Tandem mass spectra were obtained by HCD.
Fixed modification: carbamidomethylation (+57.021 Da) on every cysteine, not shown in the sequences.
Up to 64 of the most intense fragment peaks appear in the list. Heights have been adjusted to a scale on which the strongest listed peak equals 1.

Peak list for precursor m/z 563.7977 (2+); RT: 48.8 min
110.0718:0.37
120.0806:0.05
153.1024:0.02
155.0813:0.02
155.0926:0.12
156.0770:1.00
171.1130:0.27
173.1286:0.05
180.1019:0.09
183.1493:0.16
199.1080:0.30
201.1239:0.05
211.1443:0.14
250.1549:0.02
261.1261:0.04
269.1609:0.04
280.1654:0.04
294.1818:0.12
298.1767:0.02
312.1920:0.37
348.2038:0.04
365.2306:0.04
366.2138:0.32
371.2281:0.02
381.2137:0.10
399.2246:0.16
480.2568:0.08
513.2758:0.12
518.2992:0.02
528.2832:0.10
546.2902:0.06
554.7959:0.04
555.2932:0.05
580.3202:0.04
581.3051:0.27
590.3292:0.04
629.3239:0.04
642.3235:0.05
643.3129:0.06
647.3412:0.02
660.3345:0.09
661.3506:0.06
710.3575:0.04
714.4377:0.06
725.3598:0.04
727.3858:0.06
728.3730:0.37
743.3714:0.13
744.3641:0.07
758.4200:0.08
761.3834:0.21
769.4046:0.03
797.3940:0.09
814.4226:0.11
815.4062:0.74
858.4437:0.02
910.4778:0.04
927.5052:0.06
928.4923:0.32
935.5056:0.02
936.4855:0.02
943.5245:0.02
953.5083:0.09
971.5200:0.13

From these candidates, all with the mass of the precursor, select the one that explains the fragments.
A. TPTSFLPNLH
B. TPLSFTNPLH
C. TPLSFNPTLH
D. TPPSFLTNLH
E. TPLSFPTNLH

B, i.e. TPLSFTNPLH.

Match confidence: 0.99
Assignments:
mz,ion
156.0770,y1
269.1609,y2
366.2138,y3
480.2568,y4
581.3051,y5
728.3730,y6
815.4062,y7
928.4923,y8
513.2758,y9++
199.1080,b2
312.1920,b3
399.2246,b4
546.2902,b5
647.3412,b6
761.3834,b7
858.4437,b8
971.5200,b9
348.2038,y3-H2O
710.3575,y6-H2O
797.3940,y7-H2O
910.4778,y8-H2O
294.1818,b3-H2O
381.2137,b4-H2O
528.2832,b5-H2O
629.3239,b6-H2O
743.3714,b7-H2O
744.3641,b7-NH3
953.5083,b9-H2O
171.1130,a2
371.2281,a4
518.2992,a5
943.5245,a9
554.7959,precursor-H2O++
173.1286,LS-CO internal
183.1493,PL-CO internal
201.1239,LS internal
211.1443,PL internal
280.1654,PLS-H2O internal
298.1767,PLS internal
660.3345,PLSFTN internal
110.0718,imm(H)
120.0806,imm(F)
555.2932,precursor-H2O++ M+1